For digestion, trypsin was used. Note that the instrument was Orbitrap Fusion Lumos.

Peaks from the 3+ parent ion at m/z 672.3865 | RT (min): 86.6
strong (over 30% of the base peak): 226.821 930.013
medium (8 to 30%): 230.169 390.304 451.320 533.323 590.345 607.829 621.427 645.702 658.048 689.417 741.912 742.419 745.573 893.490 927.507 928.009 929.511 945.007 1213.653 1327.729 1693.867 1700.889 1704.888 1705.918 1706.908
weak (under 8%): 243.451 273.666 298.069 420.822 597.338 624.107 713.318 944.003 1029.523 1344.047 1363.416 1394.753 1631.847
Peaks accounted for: 451.320 (y1 +K(tmtpro)) | 621.427 (y3 +GL) | 1213.653 (y8) | 741.912 (y11^2+ +GVI) | 533.323 (b2 +(tmtpro)-LD) | 590.345 (b3 +G) | 689.417 (b4 +V) | 1394.753 (b10) | 390.304 (a1) | 742.419 (y11^2+ isotope)
Proposed peptide: (tmtpro)-LDGVIPGWTEGLK(tmtpro) plus a sodium ion in place of a proton (+21.982 Da), site not determined
Estimated probability: 90%